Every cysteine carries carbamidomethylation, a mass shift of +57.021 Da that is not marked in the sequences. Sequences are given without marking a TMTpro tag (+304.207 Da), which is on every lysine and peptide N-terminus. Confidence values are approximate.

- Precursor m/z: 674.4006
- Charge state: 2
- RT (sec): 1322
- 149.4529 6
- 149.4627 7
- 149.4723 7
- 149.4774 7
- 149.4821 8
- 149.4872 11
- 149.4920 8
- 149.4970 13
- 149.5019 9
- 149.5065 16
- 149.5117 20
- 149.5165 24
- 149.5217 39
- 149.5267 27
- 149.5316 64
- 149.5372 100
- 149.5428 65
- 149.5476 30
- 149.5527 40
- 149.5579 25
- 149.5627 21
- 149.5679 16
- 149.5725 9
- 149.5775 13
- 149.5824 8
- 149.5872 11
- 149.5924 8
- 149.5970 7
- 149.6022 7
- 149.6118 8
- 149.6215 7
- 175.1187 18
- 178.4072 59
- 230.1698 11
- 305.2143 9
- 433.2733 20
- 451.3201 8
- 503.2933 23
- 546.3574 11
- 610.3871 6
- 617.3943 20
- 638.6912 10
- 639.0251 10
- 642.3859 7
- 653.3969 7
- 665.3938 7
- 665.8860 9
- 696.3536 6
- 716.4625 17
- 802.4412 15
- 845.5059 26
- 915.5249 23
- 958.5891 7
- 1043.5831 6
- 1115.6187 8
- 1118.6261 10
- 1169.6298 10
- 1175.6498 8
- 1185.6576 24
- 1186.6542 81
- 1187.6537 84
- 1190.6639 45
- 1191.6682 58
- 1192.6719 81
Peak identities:
175.1187	y1 +R
503.2933	y4 +LQS
802.4412	y7 +AVE
915.5249	y8 +L
433.2733	b1 +Q
546.3574	b2 +L
617.3943	b3 +A
716.4625	b4 +V
845.5059	b5 +E
958.5891	b6 +L
665.3938	parent-H2O++
665.8860	parent-NH3++
305.2143	intact tag
Candidate: QLAVELQSR - probable, 90%
Modified residues: only the fixed ones | Formula: C52[13C]7H103N15[15N]2O18 | Monoisotopic mass: 1346.7843 Da | Precursor mass error: +1.8 ppm | Explained intensity: 15% | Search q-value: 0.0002 | Protein: Dachshund homolog 2 (DACH2, Q96NX9) | Protein positions: 504-512 | Species: Homo sapiens | Residues whose order the peaks leave open: Q7-S8

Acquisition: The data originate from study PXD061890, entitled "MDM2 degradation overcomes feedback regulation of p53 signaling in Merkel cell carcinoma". The sample analysed here came from Homo sapiens. The study tests whether degrading MDM2 (KTX-049, KT-253) activates p53 more potently than inhibiting it (DS-3032) in Merkel cell carcinoma. In this dataset, virus-positive MCC cell lines MKL-1 and WaGa were treated in triplicate with DMSO, KTX-049 or DS-3032 for 1 or 24 h. Their proteomes were profiled by TMT multiplexing, with each run being one fraction of a cell-line plex. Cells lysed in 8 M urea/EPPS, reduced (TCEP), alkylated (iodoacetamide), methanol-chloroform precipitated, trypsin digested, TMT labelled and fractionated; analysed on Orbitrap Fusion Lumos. Proteolysis was carried out with trypsin. Fragment spectra were generated by HCD and measured on Orbitrap Fusion Lumos.